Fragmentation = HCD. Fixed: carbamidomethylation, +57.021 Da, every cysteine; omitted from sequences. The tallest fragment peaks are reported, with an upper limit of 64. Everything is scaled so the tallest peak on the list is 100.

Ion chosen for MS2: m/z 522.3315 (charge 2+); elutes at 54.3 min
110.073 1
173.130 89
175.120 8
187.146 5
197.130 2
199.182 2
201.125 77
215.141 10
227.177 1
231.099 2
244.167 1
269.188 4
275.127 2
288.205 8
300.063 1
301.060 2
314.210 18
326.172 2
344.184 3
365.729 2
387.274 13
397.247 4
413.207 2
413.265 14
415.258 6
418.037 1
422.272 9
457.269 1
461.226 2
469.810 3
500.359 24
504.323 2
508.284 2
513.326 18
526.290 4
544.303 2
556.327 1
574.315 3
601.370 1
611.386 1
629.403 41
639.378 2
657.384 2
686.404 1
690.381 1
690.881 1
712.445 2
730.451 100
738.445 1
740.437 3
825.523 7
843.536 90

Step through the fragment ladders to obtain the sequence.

A precursor at m/z 522.3315 with charge 2+ means a neutral mass of 1042.648 Da.

y ladder from the C-terminus, baseline water + proton = 19.018:
y1 175.120: +156.102 = R
y2 288.205: +113.085 = L/I
y3 387.274: +99.069 = V
y4 500.359: +113.085 = L/I
y5 629.403: +129.044 = E
y6 730.451: +101.048 = T
y7 843.536: +113.085 = L/I
Beyond the last y ion, up to the whole peptide (MH+): 200.12 = possibly L/I + S, or T + V (order not shown)

Reading from the N-terminal end, the b series starts at a proton (1.007):
b2 201.125: +200.118 = possibly L/I + S, or T + V (order not shown)
b3 314.210: +113.085 = L/I
b4 415.258: +101.048 = T
b5 544.303: +129.045 = E
b6 657.384: +113.081 = L/I
Last b ion to whole peptide (MH+, less water): 368.26 = a stretch of undetermined residues

Reading, N- to C-terminus: (200.118 Da)LTELVLR (unresolved stretches are given as masses). L = Leu or Ile.

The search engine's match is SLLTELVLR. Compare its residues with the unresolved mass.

200.118 = SL (calculated 200.116)
Total: 1042.639 Da calculated, 1042.648 Da from the precursor.

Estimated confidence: high, 99%
Ion assignments: 175.120 y1; 288.205 y2; 387.274 y3; 500.359 y4; 629.403 y5; 730.451 y6; 365.729 y6^2; 843.536 y7; 422.272 y7^2; 201.125 b2; 314.210 b3; 415.258 b4; 544.303 b5; 657.384 b6; 611.386 y5-H2O; 712.445 y6-H2O; 825.523 y7-H2O; 413.265 y7-H2O^2; 469.810 y8-H2O^2; 397.247 b4-H2O; 526.290 b5-H2O; 639.378 b6-H2O; 738.445 b7-H2O; 173.130 a2; 513.326 precursor-H2O^2; 187.146 internal LT-CO; 197.130 internal LT-H2O; 199.182 internal LL-CO; 215.141 internal LT; 227.177 internal LL; 231.099 internal TE; 326.172 internal LTE-H2O; 344.184 internal LTE; 457.269 internal LLTE